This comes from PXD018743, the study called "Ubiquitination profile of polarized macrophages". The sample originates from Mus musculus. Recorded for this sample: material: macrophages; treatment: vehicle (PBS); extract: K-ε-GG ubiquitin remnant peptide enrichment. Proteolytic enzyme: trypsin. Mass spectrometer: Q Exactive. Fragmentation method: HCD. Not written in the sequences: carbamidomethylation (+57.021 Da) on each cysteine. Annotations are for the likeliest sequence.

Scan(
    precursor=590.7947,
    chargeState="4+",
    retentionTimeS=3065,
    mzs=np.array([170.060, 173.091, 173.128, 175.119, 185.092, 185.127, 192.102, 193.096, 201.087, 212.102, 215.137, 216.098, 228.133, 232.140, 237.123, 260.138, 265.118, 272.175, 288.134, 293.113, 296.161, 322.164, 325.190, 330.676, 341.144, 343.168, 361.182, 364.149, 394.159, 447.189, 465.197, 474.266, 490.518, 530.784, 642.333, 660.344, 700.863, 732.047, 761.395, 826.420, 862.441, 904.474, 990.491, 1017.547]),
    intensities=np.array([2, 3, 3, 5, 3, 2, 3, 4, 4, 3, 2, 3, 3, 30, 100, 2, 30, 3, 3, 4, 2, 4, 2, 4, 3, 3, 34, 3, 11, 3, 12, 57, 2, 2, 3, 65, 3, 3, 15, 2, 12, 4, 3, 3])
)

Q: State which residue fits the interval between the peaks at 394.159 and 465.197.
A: Peak-to-peak difference 71.038; matches alanine (A), residue mass 71.037.

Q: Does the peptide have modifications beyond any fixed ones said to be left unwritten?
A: Yes. Modification entry: a diglycine remnant of ubiquitin on K7.

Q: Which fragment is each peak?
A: 175.119 (y1 +R); 232.140 (y2 +G); 361.182 (y3 +E); 474.266 (y4 +L); 660.344 (y5 +W); 330.676 (y5^2); 761.395 (y6 +T); 862.441 (y7 +T); 990.491 (y8 +Q); 265.118 (b2 +TY); 394.159 (b3 +E); 465.197 (b4 +A); 343.168 (y3-18); 642.333 (y5-18); 322.164 (y5-17^2); 447.189 (b4-18); 237.123 (a2); 173.091 (internal EA-28); 185.127 (internal AI); 201.087 (internal EA); 228.133 (internal VQ); 260.138 (internal TW-28); 288.134 (internal TW); 293.113 (internal YE); 364.149 (internal YEA)

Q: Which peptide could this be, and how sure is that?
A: {"TYEAIAK(gg)HNEVQTTWLEGR": "99%"}

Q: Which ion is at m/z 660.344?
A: The peak at m/z 660.344 is assigned to y5, which represents the last 5 residues (WLEGR), charge 1+.

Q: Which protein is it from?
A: E3 ubiquitin-protein ligase TRIM35 (Trim35, Q8C006), residues 168 to 186.